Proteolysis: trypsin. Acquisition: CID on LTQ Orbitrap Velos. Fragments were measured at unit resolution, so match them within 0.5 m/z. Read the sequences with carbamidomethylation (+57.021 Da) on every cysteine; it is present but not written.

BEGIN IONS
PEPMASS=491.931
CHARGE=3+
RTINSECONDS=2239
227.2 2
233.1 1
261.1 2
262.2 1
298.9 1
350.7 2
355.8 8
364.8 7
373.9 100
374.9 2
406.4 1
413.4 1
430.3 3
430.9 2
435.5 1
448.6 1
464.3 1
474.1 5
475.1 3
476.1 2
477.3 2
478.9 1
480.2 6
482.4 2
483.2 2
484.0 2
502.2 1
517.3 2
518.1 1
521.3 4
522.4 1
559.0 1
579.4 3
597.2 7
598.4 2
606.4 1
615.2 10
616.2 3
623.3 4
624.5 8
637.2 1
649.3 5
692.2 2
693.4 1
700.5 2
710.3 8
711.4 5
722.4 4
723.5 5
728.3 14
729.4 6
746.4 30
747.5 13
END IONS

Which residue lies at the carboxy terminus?
K (lysine).

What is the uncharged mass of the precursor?
The calculation (m/z − 1.00728) × 3 returns 1472.771 Da.

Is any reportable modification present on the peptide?
Nope.

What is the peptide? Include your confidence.
ILDVSSLPQDTTGK (prob. 0.99)

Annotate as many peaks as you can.
y5^2: 261.1
y7^2: 373.9
y8^2: 430.3
b9^2: 477.3
y5: 521.3
y5 13C: 522.4
b6 or y12-H2O^2: 615.2
y12^2: 624.5
y6: 649.3
b7-H2O: 710.3
b7-H2O 13C: 711.4
b7: 728.3
b7 13C: 729.4
y7: 746.4
y7 13C: 747.5

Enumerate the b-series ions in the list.
b7 and b9.

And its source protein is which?
Regulatory P domain-containing protein (BN1723_002816, A0A0G4LI31), residues 636 to 649; it is shared, with other genes numbering 1.